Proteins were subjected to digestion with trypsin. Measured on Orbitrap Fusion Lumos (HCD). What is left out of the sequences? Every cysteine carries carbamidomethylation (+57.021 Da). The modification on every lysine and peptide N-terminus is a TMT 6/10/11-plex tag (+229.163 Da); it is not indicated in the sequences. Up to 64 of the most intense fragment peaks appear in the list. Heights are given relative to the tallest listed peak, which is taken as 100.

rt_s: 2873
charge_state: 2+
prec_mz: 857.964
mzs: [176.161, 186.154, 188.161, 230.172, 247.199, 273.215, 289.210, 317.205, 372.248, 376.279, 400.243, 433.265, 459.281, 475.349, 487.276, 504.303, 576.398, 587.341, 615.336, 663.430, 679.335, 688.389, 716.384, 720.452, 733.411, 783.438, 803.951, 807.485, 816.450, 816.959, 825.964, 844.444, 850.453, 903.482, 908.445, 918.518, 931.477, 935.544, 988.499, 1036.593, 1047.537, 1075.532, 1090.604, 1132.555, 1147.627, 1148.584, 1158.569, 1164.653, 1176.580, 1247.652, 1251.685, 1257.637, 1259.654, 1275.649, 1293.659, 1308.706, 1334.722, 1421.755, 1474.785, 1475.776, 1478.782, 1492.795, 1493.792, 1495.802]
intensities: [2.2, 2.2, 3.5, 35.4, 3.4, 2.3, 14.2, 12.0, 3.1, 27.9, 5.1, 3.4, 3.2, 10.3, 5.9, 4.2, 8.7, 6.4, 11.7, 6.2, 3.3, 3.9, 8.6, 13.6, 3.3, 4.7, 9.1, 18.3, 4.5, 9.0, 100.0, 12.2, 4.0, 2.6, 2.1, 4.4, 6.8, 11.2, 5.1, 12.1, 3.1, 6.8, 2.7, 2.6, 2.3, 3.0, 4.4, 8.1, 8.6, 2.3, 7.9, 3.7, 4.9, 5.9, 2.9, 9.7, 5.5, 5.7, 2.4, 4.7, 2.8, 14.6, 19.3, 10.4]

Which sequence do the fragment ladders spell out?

The uncharged mass of the precursor at m/z 857.964 (2+) is 1713.913 Da.

y series from the C-terminal end, starting value H2O + H+ (19.018):
y1 376.279: +357.261 = K(+229.16)
y2 475.349: +99.070 = V
y3 576.398: +101.049 = T
y4 663.430: +87.032 = S
y5 720.452: +57.022 = G
y6 807.485: +87.033 = S
y7 935.544: +128.059 = Q
y8 1036.593: +101.049 = T
y9 1164.653: +128.060 = Q
y10 1251.685: +87.032 = S
Last y ion to whole peptide (MH+): 463.24 = possibly M(+15.99) + S, after taking off the terminal +229.16

The b ladder begins at 1.007 (a proton) and is read from the N-terminus:
b1 317.205: +316.198 = S with the terminal +229.16
b 679.335: +362.130 = a gap, not read here
b 908.445: +229.110 = possibly Q + T

The complement of y 1251.685 lies 147.04 from b 317.205: M(+15.99)

The peptide in the match is SM(ox)SQTQSGSTVK, at 1713.897 Da by calculation.

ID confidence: 99%
Assignments: 230.172 -> intact tag; 289.210 -> a1; 317.205 -> b1; 376.279 -> y1; 400.243 -> b2-CH4SO; 475.349 -> y2; 487.276 -> b3-CH4SO; 576.398 -> y3; 615.336 -> b4-CH4SO; 663.430 -> y4; 679.335 -> b4; 716.384 -> b5-CH4SO; 720.452 -> y5; 807.485 -> y6; 825.964 -> precursor-CH4SO^2; 844.444 -> b6-CH4SO; 908.445 -> b6; 918.518 -> y7-NH3; 931.477 -> b7-CH4SO; 935.544 -> y7; 988.499 -> b8-CH4SO; 1036.593 -> y8; 1075.532 -> b9-CH4SO; 1147.627 -> y9-NH3; 1164.653 -> y9; 1176.580 -> b10-CH4SO; 1251.685 -> y10; 1275.649 -> b11-CH4SO; 1334.722 -> y11-CH4SO